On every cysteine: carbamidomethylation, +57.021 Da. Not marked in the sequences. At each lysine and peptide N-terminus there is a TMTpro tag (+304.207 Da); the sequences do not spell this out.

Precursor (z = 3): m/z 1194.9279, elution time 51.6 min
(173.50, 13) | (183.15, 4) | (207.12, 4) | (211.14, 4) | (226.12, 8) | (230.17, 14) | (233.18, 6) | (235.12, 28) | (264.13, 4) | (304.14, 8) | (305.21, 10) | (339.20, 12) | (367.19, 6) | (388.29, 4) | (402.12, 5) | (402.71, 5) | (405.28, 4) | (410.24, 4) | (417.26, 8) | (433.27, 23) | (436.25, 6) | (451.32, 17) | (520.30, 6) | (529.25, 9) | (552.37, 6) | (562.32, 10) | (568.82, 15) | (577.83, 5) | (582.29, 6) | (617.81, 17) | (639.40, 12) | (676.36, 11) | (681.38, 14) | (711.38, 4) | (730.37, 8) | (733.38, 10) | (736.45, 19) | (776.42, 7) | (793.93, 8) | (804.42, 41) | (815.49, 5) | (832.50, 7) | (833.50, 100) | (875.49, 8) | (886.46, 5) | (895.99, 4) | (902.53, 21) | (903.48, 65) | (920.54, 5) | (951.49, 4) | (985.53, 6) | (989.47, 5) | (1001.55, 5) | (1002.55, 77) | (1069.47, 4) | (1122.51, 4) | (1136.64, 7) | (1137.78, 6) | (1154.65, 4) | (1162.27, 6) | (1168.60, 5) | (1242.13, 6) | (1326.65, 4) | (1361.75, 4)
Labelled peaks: 226.12 int(PAG); 305.21 cleaved tag; 339.20 int(PAGL); 405.28 a1; 417.26 b4^2+; 433.27 b1; 736.45 b3; 815.49 b4-H2O; 833.50 b4
Hits:
* QFRPPMGGYCLEFPAGLIEDGESPEAAALR (about even, 60%)

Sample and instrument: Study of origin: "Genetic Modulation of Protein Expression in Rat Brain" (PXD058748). The analysed material came from Rattus norvegicus. Conditions of this sample: material: whole brain. Protein cleavage by trypsin. The fragmentation method was HCD, and the measurements were made on Orbitrap Fusion.